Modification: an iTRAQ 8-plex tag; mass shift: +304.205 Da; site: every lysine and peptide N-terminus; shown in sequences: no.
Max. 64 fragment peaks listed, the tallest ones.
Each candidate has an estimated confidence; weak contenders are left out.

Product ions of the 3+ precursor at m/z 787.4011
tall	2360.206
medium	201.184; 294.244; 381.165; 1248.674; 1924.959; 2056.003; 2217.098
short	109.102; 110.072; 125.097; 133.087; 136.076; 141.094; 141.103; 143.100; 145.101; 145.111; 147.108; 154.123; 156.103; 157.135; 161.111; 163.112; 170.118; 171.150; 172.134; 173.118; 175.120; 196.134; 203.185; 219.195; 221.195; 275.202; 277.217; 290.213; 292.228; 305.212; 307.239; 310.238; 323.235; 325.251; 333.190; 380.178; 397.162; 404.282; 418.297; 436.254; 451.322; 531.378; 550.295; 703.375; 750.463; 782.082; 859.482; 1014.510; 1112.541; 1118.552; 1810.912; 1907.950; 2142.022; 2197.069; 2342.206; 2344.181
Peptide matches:
  MNSFVNDIFERIAGEASR - 0.80
Neutral mass: 2359.181 Da
Identified fragments: 175.120 -> y1, 305.212 -> cleaved tag, 333.190 -> y3, 436.254 -> b1, 550.295 -> b2, 703.375 -> y7, 859.482 -> y8, 1014.510 -> b15++, 1112.541 -> b7, 1118.552 -> y10-NH3, 1248.674 -> y11, 1810.912 -> y16, 1907.950 -> y17-NH3, 1924.959 -> y17, 2360.206 -> parent

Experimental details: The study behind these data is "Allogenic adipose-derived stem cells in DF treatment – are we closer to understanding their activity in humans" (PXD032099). Taxon: Homo sapiens. Conditions of this sample: material: wound scraping; clinical group: neuropathic diabetic foot ulcer. Digestion was done with trypsin. Instrument = Q Exactive. Note that fragments of known charge are reported as if singly charged.